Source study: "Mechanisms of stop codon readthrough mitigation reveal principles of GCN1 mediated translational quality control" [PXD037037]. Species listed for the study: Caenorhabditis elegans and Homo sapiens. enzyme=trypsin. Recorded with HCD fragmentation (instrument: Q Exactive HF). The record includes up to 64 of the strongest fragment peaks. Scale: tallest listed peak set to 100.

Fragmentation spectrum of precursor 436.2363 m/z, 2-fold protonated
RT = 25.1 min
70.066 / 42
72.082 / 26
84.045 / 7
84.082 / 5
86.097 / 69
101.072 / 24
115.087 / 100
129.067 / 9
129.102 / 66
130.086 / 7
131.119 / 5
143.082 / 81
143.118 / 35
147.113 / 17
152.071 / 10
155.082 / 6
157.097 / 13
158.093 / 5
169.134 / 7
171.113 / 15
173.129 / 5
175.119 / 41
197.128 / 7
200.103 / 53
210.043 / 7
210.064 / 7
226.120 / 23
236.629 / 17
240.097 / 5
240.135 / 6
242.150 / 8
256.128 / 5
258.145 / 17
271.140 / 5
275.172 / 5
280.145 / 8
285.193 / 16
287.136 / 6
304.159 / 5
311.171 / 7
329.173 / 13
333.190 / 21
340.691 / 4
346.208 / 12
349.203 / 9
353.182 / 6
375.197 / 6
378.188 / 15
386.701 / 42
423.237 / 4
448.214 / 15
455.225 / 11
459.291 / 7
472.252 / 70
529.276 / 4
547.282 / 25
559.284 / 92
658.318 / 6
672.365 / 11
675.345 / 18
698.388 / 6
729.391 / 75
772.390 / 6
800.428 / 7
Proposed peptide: AAGLSPAER [0.99]
Modified residues: none
Calculated monoisotopic mass: 870.4559 Da
Explained intensity: 64%
Cleavages seen: 8 of 8
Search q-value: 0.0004
Protein match: NADH dehydrogenase [ubiquinone] 1 beta subcomplex subunit 6 (ndub-6, Q23597)
Residues: 54-62
Taxon: Caenorhabditis elegans
Observed mass: 870.458 Da
Order taken from the database: none
Ions assigned: 115.087 is a2, 559.284 is y5, 143.082 is b2, 729.391 is y7, 472.252 is y4, 86.097 is imm(L/I), 200.103 is b3, 70.066 is imm(P), 175.119 is y1, 143.118 is GL-CO internal, 101.072 is AG-CO internal, 236.629 is y4^2, 258.145 is GLS internal, 171.113 is GL internal, 455.225 is y4-NH3, 672.365 is y6, 129.067 is AG internal, 280.145 is y5^2, 242.150 is AGL internal, 800.428 is y8, 84.045 is imm(E-H2O), 240.135 is GLS-H2O internal, 375.197 is y3, 287.136 is y2-NH3, 304.159 is y2, 271.140 is y5-H2O^2, 158.093 is y1-NH3, 256.128 is SPA internal
Another precursor seems to contribute: VPQVDGTR, 2+, precursor 436.24. Ions: 197.128 is b2, 333.190 is y3, 448.214 is y4, 547.282 is y5, 675.345 is y6